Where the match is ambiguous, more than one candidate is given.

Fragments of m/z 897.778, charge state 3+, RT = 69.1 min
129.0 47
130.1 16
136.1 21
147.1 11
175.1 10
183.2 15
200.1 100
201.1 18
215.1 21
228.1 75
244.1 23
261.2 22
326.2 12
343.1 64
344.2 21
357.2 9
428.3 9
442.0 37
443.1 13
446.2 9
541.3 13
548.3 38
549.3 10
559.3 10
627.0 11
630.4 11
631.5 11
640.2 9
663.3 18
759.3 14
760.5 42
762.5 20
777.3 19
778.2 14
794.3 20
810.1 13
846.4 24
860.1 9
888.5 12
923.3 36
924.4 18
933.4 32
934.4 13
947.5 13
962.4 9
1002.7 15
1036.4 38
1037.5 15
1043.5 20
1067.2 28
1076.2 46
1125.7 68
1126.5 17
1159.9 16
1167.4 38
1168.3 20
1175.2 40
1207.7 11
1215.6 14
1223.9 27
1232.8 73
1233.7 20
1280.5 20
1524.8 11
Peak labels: y1+ at 147.1; y2+ at 261.2; y5+ at 548.3; y6+ at 663.3; y7+ at 794.3; y8+ at 923.3; y9+ at 1036.4; y10+ at 1167.4; y11+ at 1280.5; y13++ at 762.5; y16++ at 947.5; y18++ at 1076.2; y19++ at 1125.7; y20++ at 1175.2; y21++ at 1232.8; b2+ at 228.1; b3+ at 343.1; b4+ at 442.0; b5+ at 541.3; b13+ at 1524.8; y1-H2O+ at 129.0; y2-NH3+ at 244.1; y7-NH3+ at 777.3; y17-H2O++ at 1002.7; y18-H2O++ at 1067.2; a2+ at 200.1; b4+ isotope at 443.1; y5+ isotope at 549.3; y8+ isotope at 924.4; y10+ isotope at 1168.3
Interpretation: NLDVVEQEKIDKLMIEMDGTENK (prob. 99%)
Mods: none; Formula: C113H191N29O42S2; Monoisotopic mass: 2690.3143 Da; Share of listed intensity explained: 65%; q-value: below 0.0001; Taxon: Xenopus laevis; Observed mass: 2690.312 Da; Order not fixed by the main ion series: N1-L2, E6-Q7, E8-I10, D11-K12, G19-E21

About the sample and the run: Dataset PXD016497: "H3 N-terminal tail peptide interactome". Origin (species): Xenopus laevis. The sample: material: egg extract; extract: biotinylated H3.3 N-terminal tail peptide pull-down, streptavidin beads. The enzyme used for digestion was trypsin. Instrument: Orbitrap Fusion; fragmentation: HCD. Low-resolution MS/MS; allow 0.5 m/z on fragment masses.